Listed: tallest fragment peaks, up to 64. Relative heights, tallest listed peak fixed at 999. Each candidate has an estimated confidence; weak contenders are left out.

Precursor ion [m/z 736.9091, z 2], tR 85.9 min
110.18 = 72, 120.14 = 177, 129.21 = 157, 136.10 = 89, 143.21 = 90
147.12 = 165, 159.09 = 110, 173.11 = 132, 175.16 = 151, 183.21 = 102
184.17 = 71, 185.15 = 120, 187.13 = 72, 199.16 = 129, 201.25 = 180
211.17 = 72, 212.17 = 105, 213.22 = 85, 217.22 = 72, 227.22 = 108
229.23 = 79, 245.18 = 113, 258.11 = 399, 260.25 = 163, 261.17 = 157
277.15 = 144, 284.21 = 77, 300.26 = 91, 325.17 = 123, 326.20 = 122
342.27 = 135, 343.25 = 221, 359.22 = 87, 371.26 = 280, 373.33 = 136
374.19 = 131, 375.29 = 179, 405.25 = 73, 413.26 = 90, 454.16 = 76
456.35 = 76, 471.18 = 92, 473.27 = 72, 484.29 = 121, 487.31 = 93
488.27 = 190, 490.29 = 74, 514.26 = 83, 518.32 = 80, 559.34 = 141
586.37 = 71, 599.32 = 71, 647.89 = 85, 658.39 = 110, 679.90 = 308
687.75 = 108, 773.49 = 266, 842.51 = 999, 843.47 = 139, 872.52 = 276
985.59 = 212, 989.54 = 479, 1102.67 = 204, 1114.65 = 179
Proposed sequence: AADILFPAIADSIR
Certainty: 99%
Modified residues: none
Calculated mass: 1471.8035 Da
Matched intensity: 40%
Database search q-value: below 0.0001
Precursor neutral mass: 1471.804 Da
Order not fixed by the main ion series: A8-A10, S12-I13
Fragment ions:
110.18 = 72 ?, 120.14 = 177 Imm-F, 129.21 = 157 ?, 136.10 = 89 ?, 143.21 = 90 b2
147.12 = 165 ?, 159.09 = 110 ?, 173.11 = 132 ?, 175.16 = 151 y1, 183.21 = 102 ?
184.17 = 71 ?, 185.15 = 120 ?, 187.13 = 72 ?, 199.16 = 129 ?, 201.25 = 180 ?
211.17 = 72 ?, 212.17 = 105 ?, 213.22 = 85 ?, 217.22 = 72 ?, 227.22 = 108 ?
229.23 = 79 ?, 245.18 = 113 ?, 258.11 = 399 b3, 260.25 = 163 ?, 261.17 = 157 ?
277.15 = 144 ?, 284.21 = 77 ?, 300.26 = 91 ?, 325.17 = 123 ?, 326.20 = 122 ?
342.27 = 135 ?, 343.25 = 221 a4, 359.22 = 87 ?, 371.26 = 280 b4, 373.33 = 136 y7(2+)
374.19 = 131 ?, 375.29 = 179 y3, 405.25 = 73 ?, 413.26 = 90 ?, 454.16 = 76 ?
456.35 = 76 a5, 471.18 = 92 ?, 473.27 = 72 y4-17, 484.29 = 121 b5, 487.31 = 93 ?
488.27 = 190 ?, 490.29 = 74 y4, 514.26 = 83 ?, 518.32 = 80 ?, 559.34 = 141 ?
586.37 = 71 ?, 599.32 = 71 y11-18(2+), 647.89 = 85 ?, 658.39 = 110 ?, 679.90 = 308 ?
687.75 = 108 ?, 773.49 = 266 ?, 842.51 = 999 y8, 843.47 = 139 y8+i, 872.52 = 276 ?
985.59 = 212 ?, 989.54 = 479 y9, 1102.67 = 204 y10, 1114.65 = 179 ?

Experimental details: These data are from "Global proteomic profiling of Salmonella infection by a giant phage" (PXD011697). This sample is of Salmonella phage SPN3US origin. Experimental condition: material: cells; medium: M9CA medium with glucose. Protein cleavage by trypsin. Mass spectrometer used: Orbitrap Fusion Lumos. Fragments were measured at unit resolution, so match them within 0.5 m/z.